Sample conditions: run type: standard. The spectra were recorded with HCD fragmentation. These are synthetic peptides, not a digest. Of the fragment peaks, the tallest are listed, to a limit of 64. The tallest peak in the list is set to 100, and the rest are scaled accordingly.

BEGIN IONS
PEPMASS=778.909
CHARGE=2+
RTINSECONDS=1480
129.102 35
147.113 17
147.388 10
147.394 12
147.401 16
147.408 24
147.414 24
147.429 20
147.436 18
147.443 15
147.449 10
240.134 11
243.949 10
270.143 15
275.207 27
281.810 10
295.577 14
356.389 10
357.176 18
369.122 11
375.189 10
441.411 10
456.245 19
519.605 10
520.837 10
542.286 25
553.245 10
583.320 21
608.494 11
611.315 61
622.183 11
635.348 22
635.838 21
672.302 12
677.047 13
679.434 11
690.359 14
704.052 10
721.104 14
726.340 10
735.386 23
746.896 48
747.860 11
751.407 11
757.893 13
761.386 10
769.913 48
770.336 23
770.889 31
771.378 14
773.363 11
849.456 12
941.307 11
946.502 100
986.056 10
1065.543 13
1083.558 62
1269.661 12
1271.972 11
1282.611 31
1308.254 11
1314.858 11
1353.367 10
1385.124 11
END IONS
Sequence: SSLSVHPSNLMEKK, 0.99
PTMs: none | Molecular formula: C66H113N19O22S | Calculated monoisotopic mass: 1555.8028 Da | Bonds covered: 8 of 13 | Order taken from the database: S2-L3, S8-E12
Fragment assignments: y1 147.113; y2 275.207; y7 849.456; y8 946.502; y9 1083.558; y9 2+ 542.286; y11 1269.661; y13 2+ 735.386; b4 375.189; b6 611.315; b12 1282.611; y1-H2O 129.102; y9-H2O 1065.543; b3-H2O 270.143; b4-H2O 357.176; b5-H2O 456.245; b7-H2O 690.359; a6 583.320; internal PSNLME 672.302